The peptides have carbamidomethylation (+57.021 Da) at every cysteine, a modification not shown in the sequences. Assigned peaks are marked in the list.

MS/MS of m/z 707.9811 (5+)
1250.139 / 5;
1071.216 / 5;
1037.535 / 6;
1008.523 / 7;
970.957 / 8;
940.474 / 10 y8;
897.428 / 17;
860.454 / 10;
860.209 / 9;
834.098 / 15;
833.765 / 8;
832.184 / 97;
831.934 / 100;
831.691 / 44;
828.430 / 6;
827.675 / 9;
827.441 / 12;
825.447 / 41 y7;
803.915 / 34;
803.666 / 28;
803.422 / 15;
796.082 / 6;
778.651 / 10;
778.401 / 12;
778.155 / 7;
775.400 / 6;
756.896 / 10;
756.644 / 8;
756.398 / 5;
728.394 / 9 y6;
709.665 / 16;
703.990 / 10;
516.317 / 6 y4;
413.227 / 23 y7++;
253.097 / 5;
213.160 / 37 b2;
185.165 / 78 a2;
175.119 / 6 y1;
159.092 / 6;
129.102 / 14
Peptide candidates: {"VILTSPLIRDELEKKDGENVSMKDPPDLLDR": "low"}
Observed mass: 3534.869 Da

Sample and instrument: The sample is from Homo sapiens. Sample conditions: extract: whole proteome; method: triplex SILAC (light/medium/heavy), basic reversed-phase fractionation, Q Exactive; silac mix: light DMSO, medium lenalidomide 1 uM, heavy lenalidomide 10 uM; fraction: 11. The protease here was trypsin. These are HCD spectra.